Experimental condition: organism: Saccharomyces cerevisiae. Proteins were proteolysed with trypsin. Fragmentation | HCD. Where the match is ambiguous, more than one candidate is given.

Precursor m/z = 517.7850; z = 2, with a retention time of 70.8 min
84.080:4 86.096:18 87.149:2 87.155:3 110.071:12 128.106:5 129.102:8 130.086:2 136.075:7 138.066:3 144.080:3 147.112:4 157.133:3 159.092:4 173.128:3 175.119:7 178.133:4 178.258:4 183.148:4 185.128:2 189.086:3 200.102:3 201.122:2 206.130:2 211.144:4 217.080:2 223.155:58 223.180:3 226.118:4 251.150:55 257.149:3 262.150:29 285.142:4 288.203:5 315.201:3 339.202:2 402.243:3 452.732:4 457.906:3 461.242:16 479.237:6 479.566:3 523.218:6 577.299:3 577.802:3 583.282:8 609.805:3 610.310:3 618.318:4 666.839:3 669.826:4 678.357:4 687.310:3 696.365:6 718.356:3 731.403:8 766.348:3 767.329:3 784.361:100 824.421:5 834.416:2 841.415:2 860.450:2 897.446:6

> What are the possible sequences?
- LPQIGYTSR (prob. 0.99)

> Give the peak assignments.
y2 262.150, imm(L/I) 86.096, y8^2+ 461.242, y5 583.282, imm(Y) 136.075, y1 175.119, y6 696.365, y7 824.421, b2 211.144, a2 183.148, y8-NH3^2+ 452.732, y6-H2O 678.357, b3 339.202, b8 860.450

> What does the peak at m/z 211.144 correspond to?
What appears at m/z 211.144 is b2, namely the first 2 residues (LP), charge 1+.